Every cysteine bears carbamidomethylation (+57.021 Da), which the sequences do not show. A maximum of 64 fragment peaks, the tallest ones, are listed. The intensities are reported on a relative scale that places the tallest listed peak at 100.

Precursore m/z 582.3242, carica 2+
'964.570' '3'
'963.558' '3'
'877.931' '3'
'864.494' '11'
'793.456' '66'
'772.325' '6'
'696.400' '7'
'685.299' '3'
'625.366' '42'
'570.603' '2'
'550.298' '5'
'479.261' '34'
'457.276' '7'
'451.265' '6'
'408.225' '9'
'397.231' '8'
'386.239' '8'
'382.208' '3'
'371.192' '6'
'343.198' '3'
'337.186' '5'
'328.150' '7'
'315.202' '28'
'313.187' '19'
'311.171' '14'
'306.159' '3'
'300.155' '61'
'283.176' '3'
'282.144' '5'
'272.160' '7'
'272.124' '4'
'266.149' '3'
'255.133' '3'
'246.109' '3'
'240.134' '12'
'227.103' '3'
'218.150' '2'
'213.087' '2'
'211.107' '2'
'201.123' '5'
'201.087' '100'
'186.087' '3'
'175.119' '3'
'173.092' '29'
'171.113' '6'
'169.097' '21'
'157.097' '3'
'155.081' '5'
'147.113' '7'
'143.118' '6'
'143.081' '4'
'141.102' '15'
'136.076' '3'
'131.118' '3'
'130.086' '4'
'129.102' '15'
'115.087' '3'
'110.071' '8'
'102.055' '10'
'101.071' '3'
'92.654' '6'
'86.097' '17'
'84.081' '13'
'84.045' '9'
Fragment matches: 201.087: b2, 793.456: y9, 300.155: b3, 625.366: y7, 479.261: internal PAPAAA, 173.092: a2, 315.202: y3, 169.097: internal AP, 313.187: y7++, 141.102: internal AP-CO, 129.102: y1-H2O, 311.171: internal APAA, 84.081: Imm-K-NH3, 240.134: internal APA, 864.494: y10, 102.055: Imm-E, 408.225: internal PAPAA, 84.045: Imm-E-H2O, 386.239: y4, 397.231: y9++, 457.276: y5, 272.160: a3, 147.113: y1, 696.400: y8, 371.192: b4, 171.113: internal VA, 143.118: internal VA-CO, 201.123: y2-NH3, 337.186: internal APAP, 282.144: b3-H2O, 143.081: internal AA, 130.086: y1-NH3, 964.570: y11 M+1, 115.087: internal AA-CO, 266.149: internal PAP, 343.198: a4, 963.558: y11, 218.150: y2
Possible identities:
1. AEVAPAPAAAPAK | confident
Mods: none | Molecular formula: C52H86N14O16 | Monoisotopic mass: 1162.6346 Da | Backbone bonds with an ion: 10 of 12 | Order not shown by the fragments: A1-E2, P7-A8

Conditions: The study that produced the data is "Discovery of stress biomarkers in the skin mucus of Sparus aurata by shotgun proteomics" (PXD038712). The sample material stems from Sparus aurata. Sample details: material: skin mucus; treatment: hypoxia. Digestion of the proteins employed trypsin. Acquisition was done on Q Exactive.